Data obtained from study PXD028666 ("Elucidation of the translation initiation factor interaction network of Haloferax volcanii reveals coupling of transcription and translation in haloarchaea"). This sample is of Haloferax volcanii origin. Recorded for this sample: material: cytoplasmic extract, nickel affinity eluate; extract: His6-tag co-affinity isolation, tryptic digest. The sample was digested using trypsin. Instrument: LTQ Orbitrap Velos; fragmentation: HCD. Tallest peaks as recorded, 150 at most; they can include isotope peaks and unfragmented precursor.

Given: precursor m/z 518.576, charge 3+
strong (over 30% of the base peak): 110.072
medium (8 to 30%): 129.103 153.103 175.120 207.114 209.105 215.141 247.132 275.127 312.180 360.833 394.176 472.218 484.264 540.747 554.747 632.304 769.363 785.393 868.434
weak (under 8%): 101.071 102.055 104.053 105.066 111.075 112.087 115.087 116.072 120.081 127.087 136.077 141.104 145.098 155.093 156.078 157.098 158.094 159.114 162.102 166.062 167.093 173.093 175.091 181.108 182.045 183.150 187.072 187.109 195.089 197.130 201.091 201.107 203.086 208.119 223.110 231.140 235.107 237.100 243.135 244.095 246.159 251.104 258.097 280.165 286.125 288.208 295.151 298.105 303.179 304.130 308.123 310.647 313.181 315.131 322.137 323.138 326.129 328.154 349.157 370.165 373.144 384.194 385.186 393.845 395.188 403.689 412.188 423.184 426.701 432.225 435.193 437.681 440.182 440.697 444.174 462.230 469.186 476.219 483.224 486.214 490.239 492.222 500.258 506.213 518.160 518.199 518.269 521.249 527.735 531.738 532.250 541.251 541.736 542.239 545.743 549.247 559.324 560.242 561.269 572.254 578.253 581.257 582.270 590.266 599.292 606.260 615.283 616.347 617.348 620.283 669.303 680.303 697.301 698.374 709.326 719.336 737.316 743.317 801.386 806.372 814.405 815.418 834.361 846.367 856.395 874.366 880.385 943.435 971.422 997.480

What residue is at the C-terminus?
Arginine [R].

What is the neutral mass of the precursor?
In daltons, 1552.706, from (m/z − 1.00728) × 3.

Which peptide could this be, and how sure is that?
LEADQEVHAEEGAR 0.99

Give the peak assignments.
110.07	imm(H)
769.36	y7
175.12	y1
632.30	y6
215.14	a2
868.43	y8
385.19	y7 2+
243.14	b2
101.07	imm(Q)
997.48	y9
561.27	y5
158.09	y1-NH3
102.06	imm(E)
432.23	y4
112.09	imm(R-NH3)
303.18	y3
615.28	y6-NH3
315.13	int ADQ
444.17	int EADQ
246.16	y2
111.08	imm(H) isotope
490.24	y9-H2O 2+

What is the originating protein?
HD domain-containing protein (FQA18_16335, A0A558G785), residues 87 to 100.